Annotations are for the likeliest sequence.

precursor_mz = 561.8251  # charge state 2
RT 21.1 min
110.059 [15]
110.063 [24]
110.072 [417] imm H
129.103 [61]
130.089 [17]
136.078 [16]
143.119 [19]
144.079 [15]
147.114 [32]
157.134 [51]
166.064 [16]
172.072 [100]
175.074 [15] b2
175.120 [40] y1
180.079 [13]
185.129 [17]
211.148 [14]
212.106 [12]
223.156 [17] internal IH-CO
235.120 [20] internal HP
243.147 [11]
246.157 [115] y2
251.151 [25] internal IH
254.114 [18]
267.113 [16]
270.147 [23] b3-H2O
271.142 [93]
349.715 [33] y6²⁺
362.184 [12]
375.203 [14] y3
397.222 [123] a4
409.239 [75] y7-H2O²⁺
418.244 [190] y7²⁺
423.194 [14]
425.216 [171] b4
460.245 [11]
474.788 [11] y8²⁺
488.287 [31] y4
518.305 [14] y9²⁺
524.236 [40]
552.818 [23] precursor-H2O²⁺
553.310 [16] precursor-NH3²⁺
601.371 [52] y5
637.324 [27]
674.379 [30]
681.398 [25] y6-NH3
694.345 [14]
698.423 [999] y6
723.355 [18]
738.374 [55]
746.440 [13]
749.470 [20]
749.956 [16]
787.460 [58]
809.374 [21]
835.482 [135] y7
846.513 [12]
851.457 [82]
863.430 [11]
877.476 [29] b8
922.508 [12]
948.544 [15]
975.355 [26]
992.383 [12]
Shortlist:
  SSIHPLLEAR	high, 90%
Modifications: none; Chemical formula: C49H83N15O15; Calculated monoisotopic mass: 1121.6193 Da; Error: +14.5 ppm; Share of listed intensity explained: 71%; Backbone bonds with an ion: 9 of 9; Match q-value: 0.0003; From protein: ATP synthase gamma chain (atpG, A0A4P6HS73); Location: 62-71; Specificity: one end was not made by the enzyme

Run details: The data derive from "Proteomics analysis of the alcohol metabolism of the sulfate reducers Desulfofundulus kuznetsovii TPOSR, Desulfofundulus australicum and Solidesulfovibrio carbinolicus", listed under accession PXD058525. Sample conditions: material: cells; genotype: wild type; treatment: electron donor: methanol; dose: 20 mM; medium: sulfate basal medium with cobalt and vitamin B12; time: mid-exponential phase. The proteins were cleaved with trypsin. How were the spectra acquired? On Orbitrap Exploris 480, using HCD.